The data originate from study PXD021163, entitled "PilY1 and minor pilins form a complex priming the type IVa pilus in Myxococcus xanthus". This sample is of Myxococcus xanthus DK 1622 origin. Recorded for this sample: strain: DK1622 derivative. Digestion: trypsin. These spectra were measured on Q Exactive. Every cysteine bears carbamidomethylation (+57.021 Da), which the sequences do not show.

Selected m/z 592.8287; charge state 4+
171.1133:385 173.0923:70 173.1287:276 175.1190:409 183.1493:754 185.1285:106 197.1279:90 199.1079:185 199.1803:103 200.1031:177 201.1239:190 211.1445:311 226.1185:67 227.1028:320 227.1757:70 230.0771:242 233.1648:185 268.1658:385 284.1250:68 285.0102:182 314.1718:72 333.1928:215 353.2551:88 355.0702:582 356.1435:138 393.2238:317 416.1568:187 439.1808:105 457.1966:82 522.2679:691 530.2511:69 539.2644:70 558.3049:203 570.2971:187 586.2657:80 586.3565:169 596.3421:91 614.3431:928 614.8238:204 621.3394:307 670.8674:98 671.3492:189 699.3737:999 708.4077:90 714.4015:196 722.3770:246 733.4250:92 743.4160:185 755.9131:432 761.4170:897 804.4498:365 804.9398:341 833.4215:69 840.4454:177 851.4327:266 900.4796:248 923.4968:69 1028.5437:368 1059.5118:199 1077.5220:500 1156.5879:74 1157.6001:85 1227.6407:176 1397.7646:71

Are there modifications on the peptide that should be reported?
No, none to report.

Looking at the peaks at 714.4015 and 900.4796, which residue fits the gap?
The separation is 186.0781, consistent with tryptophan (W) at residue mass 186.0793.

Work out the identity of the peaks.
268.1658 = internal-PLG, 314.1718 = internal-LAE, 333.1928 = y2, 558.3049 = y4, 570.2971 = y8-NH3^2, 586.3565 = a6, 596.3421 = b6-H2O, 614.3431 = b6, 670.8674 = y10^2, 699.3737 = y11^2, 714.4015 = y5, 733.4250 = a7, 743.4160 = b7-H2O, 755.9131 = y12^2, 761.4170 = b7, 804.4498 = y13^2, 840.4454 = b8-H2O, 900.4796 = y6, 1028.5437 = y7, 1156.5879 = y8, 1157.6001 = y8 isotope, 1227.6407 = y9, 1397.7646 = y11

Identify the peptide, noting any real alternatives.
KLAETAFPLGIAQQWRPQWK, 99%

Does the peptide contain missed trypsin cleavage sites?
missed=1; after K1.

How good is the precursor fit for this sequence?
The calculated m/z comes out at 592.8286, for an error of +0.2 ppm.